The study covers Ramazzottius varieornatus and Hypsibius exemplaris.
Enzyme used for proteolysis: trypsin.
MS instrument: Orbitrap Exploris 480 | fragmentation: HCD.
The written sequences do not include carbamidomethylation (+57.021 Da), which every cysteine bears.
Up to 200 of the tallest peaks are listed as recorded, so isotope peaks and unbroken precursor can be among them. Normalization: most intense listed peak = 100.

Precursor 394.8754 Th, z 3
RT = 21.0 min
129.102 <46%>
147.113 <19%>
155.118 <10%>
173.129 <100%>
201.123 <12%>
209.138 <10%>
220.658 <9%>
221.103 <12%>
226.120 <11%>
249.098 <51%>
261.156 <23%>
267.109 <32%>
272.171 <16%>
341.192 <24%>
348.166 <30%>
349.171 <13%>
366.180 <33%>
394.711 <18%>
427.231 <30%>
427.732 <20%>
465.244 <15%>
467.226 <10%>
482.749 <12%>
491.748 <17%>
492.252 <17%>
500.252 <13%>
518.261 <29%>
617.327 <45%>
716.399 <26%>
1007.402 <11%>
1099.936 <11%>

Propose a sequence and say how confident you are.
TVEHVVEQNK
Conf.: 0.99

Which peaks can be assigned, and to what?
ion	m/z
y1	147.113
y2	261.156
y4	518.261
y5	617.327
y6	716.399
y7²⁺	427.231
y8²⁺	491.748
b2	201.123
b4	467.226
y1-H2O	129.102
y4-H2O	500.252
y8-H2O²⁺	482.749
a2	173.129
EH-H2O internal	249.098
EH internal	267.109
VEH-H2O internal	348.166
VEH internal	366.180
VEHV internal	465.244
VEH-H2O internal isotope	349.171
y7²⁺ isotope	427.732
y8²⁺ isotope	492.252

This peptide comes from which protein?
4-hydroxyphenylpyruvate dioxygenase (RvY_09880-1, A0A1D1VAW0, Ramazzottius varieornatus), residues 57 to 66.

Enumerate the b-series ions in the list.
b2 and b4.

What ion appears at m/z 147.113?
mz=147.113; ion=y1; description=the last residue (K), charge 1+

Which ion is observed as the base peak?
The ion observed at m/z 173.129 is a2. It represents the first 2 residues (TV), charge 1+, minus CO.